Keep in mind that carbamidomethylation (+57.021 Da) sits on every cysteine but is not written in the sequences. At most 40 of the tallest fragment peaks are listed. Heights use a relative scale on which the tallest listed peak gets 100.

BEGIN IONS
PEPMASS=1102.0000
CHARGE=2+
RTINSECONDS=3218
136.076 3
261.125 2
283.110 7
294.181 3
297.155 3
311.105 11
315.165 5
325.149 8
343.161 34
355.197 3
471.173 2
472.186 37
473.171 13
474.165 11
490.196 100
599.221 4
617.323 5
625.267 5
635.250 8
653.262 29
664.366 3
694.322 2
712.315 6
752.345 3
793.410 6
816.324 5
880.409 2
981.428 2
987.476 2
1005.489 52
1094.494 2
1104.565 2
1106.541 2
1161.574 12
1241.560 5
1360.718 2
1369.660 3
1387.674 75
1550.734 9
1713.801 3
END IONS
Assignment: [Carbamyl]-N[Deamidated]SLMYYPEGVPDEEQLFK
Assignment confidence: 98%
Modified residues: carbamylation on the N-terminus and deamidation on N1
Error: +1.2 ppm
Share of listed intensity explained: 77%
Backbone bonds with an ion: 9 of 17
Source protein: Splicing factor ESS-2 homolog (ESS2, Q96DF8)
Protein's organism: Homo sapiens
Order not fixed by the main ion series: N1-M4, P7-E8, P11-D12, E14-L16, F17-K18
Fragment assignments:
y2: 294.181
y5: 664.366
y6: 793.410
y8: 1005.489
y9: 1104.565
y10: 1161.574
y12: 1387.674
y13: 1550.734
y14: 1713.801
b4: 490.196
b5: 653.262
b6: 816.324
y8-H2O: 987.476
y12-H2O: 1369.660
b4-H2O: 472.186
b4-NH3: 473.171
b5-H2O: 635.250
a5: 625.267
YP internal: 261.125
PDEE internal: 471.173
PDEEQL internal: 712.315
immonium Y: 136.076

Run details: Organism: Homo sapiens. Cleavage enzyme: trypsin. Fragmentation | HCD.